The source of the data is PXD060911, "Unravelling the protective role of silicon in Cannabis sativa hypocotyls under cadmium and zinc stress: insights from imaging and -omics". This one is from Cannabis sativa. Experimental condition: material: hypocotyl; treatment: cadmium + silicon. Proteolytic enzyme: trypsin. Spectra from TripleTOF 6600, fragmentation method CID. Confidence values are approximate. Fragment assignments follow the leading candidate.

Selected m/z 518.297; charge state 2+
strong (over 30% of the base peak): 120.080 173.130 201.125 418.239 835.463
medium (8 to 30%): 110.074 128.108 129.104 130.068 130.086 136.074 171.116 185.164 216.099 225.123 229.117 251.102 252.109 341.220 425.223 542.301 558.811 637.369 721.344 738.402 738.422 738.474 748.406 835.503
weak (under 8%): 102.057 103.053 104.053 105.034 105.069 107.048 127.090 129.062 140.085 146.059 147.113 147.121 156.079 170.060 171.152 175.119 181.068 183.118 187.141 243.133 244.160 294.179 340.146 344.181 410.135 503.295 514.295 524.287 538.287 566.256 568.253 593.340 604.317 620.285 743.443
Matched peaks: y1 +K 147.11, y2 +F 294.18, y3 +M 425.22, y5 +VI 637.37, y6 +T 738.42, y7 +P 835.46, y7++ 418.24, b2 +SI 201.13, y1-NH3 130.09, a2 173.13, PTVIM internal 542.30, imm(M) 104.05, imm(F) 120.08
Best hit: SIPTVIMFK (prob. 99%)
Modifications: none | Formula: C49H82N10O12S | Bond coverage: 6 of 8 | Precursor neutral mass: 1034.579 Da | Stretches of unproven order: S1-I2, V5-I6